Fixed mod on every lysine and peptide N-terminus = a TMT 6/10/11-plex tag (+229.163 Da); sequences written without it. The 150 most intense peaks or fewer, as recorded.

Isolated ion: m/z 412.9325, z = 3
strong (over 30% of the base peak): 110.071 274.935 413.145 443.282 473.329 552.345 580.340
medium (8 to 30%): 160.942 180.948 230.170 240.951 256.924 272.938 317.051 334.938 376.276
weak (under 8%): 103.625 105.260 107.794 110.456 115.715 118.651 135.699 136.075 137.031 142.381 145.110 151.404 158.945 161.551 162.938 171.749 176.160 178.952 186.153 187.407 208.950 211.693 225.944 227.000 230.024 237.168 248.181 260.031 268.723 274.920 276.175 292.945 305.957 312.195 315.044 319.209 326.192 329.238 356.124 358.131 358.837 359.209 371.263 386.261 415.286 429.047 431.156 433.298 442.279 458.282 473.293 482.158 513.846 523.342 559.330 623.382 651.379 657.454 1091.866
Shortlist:
- VGGHALPK [0.99]
Monoisotopic mass: 1235.7756 Da; Intensity explained: 44%; Bond coverage: 7 of 7; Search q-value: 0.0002; Protein match: Conserved oligomeric Golgi complex subunit 1 (COG1, A0A8C0Q4A8); Protein positions: 795-802; Protein's organism: Canis lupus; Measured neutral mass: 1235.776 Da; Stretches of unproven order: none
Peak annotations:
ion	m/z
b_3	443.28
a_4	552.35
y_2	473.33
b_4	580.34
H immonium	110.07
y_1	376.28
tag ion	230.17
a_3	415.29
b_2	386.26
y_2++	237.17
b_5++	326.19
b_5	651.38
a_5	623.38
y_4	657.45
b_1	329.24

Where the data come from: Organism(s): Canis lupus familiaris. Sample details: strain: MDCK-II. Proteins were proteolysed with trypsin. Data acquired on Orbitrap Fusion Lumos.